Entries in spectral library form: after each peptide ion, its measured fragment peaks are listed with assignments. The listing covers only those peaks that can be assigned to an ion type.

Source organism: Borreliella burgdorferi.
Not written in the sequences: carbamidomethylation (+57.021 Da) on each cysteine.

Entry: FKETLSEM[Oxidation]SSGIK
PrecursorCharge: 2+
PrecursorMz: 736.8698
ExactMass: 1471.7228
m_z: [120.08, 129.10, 130.09, 147.11, 276.17, 317.22, 404.25, 405.21, 491.28, 574.32, 619.35, 631.34, 638.32, 663.34, 703.36, 704.87, 767.36, 790.39, 854.39, 903.48, 967.48, 1004.53, 1068.52, 1133.57, 1179.56, 1197.57]
intensity: [1118, 10000, 462, 873, 2582, 464, 680, 2033, 1068, 834, 454, 695, 557, 1279, 580, 631, 603, 2665, 2898, 1599, 1668, 3148, 2734, 5224, 1148, 4638]
label: ["Imm-F", "y(1)-H2O", "y(1)-NH3", "y(1)", "b(2)", "y(3)", "y(4)", "b(3)", "y(5)", "y(6)-CH4SO", "b(5)", "y(12)-CH4SO^2", "y(6)", "y(12)^2", "y(7)-CH4SO", "parent-CH4SO^2", "y(7)", "y(8)-CH4SO", "y(8)", "y(9)-CH4SO", "y(9)", "y(10)-CH4SO", "y(10)", "y(11)-CH4SO", "y(11)-H2O", "y(11)"]
Match confidence: confident, 99%

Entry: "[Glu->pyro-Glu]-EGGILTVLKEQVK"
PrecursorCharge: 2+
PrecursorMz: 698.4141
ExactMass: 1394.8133
m_z: [129.10, 130.09, 147.11, 173.13, 201.12, 215.14, 242.19, 246.18, 311.17, 339.17, 374.24, 424.26, 452.25, 472.79, 485.27, 503.28, 529.34, 535.29, 553.30, 631.38, 634.36, 744.46, 843.53, 944.58, 1022.59, 1057.66, 1150.65, 1151.65]
intensity: [4204, 1131, 2395, 771, 1074, 1196, 580, 753, 10000, 5952, 622, 671, 1562, 1066, 1521, 2047, 856, 3066, 1321, 2524, 1488, 4470, 3108, 5361, 525, 2089, 612, 623]
label: ["y(1)-H2O", "y(1)-NH3", "y(1)", "int TV-CO", "int TV", "int LT", "int LK", "y(2)", "a(4)", "b(4)", "y(3)", "a(5)", "b(5)", "y(8)^2", "y(4)-H2O", "y(4)", "y(9)^2", "b(6)-H2O", "b(6)", "y(5)", "b(7)-H2O", "y(6)", "y(7)", "y(8)", "b(10)", "y(9)", "b(11)", "b(11) M+1"]
Match confidence: confident, 99%